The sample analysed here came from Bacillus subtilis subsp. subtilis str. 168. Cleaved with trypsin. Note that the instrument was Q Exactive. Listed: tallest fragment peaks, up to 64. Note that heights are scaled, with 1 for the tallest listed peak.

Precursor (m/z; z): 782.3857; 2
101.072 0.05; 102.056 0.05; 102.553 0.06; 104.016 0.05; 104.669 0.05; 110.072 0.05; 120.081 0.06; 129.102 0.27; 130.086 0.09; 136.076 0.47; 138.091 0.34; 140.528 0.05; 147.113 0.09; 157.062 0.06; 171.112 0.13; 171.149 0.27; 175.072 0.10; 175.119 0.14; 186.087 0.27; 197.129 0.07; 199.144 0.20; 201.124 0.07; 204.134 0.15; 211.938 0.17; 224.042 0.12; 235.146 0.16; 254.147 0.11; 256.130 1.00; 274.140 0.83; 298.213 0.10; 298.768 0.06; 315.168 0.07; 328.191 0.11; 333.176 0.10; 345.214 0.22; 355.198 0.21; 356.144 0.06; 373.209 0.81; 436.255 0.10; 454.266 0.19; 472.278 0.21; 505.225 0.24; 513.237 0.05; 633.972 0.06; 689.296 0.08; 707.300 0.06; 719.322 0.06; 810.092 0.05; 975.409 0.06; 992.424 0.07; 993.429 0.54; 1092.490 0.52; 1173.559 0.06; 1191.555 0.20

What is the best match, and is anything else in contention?
* SSVVVVGTQW(+15.99)GDEGK (prob. 0.90)

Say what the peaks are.
101.072: immonium Q, 102.056: immonium E, 129.102: y1-H2O+, 130.086: y1-NH3+, 147.113: y1+, 157.062: b2-H2O+, 171.149: internal VV-CO, 175.072: b2+, 199.144: internal VV, 204.134: y2+, 256.130: b3-H2O+, 274.140: b3+, 298.213: internal VVV, 315.168: y3-H2O+, 333.176: y3+, 345.214: a4+, 355.198: b4-H2O+, 373.209: b4+, 454.266: b5-H2O+, 472.278: b5+, 505.225: y5+, 689.296: y6-H2O+, 707.300: y6+, 975.409: y9-H2O+, 993.429: y9+, 1092.490: y10+, 1173.559: y11-H2O+, 1191.555: y11+

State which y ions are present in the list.
y1, y2, y3, y5, y6, y9, y10 and y11.